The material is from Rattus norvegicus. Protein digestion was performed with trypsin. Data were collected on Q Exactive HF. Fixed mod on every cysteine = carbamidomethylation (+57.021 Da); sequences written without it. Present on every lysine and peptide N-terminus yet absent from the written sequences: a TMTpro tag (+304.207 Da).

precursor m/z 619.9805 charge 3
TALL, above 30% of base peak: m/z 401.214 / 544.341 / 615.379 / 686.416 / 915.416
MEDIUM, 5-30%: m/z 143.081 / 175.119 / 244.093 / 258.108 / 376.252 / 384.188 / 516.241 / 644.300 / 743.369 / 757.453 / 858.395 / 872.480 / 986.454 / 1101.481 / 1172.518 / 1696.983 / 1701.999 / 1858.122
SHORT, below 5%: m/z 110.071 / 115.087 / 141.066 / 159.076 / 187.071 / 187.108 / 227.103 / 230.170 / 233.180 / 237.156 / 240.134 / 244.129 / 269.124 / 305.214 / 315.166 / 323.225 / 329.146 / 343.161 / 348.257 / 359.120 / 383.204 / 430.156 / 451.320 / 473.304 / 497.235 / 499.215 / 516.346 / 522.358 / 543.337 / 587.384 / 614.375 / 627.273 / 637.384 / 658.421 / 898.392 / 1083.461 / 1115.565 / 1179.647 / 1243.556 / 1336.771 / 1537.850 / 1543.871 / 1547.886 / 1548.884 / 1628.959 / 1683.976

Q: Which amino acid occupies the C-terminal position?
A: Arginine, symbol R.

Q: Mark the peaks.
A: y1 = 175.12, y3 = 401.21, y4 = 516.24, y5 = 644.30, y6 = 743.37, y7 = 858.40, y8 = 915.42, y9 = 986.45, y10 = 1101.48, y11 = 1172.52, y12 = 1243.56, b1 = 376.25, b2 = 473.30, b3 = 544.34, b4 = 615.38, b5 = 686.42, b6 = 757.45, b7 = 872.48, b10 = 1115.57, y3-H2O = 383.20, y3-NH3 = 384.19, y4-NH3 = 499.22, y5-NH3 = 627.27, y8-NH3 = 898.39, y10-H2O = 1083.46, a1 = 348.26, a3 = 516.35, a4 = 587.38, a5 = 658.42, int. AA-CO = 115.09, int. AA = 143.08, int. AD-CO = 159.08, int. AD = 187.07, int. PE = 227.10, int. PAA = 240.13, int. QD = 244.09, int. AAD = 258.11, int. AAAD = 329.15, int. DVQ = 343.16, int. DAGD = 359.12, int. PAAAAD = 497.24, intact tag = 305.21

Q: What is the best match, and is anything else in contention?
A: APAAAADAGDVQDPER (confidence 99%)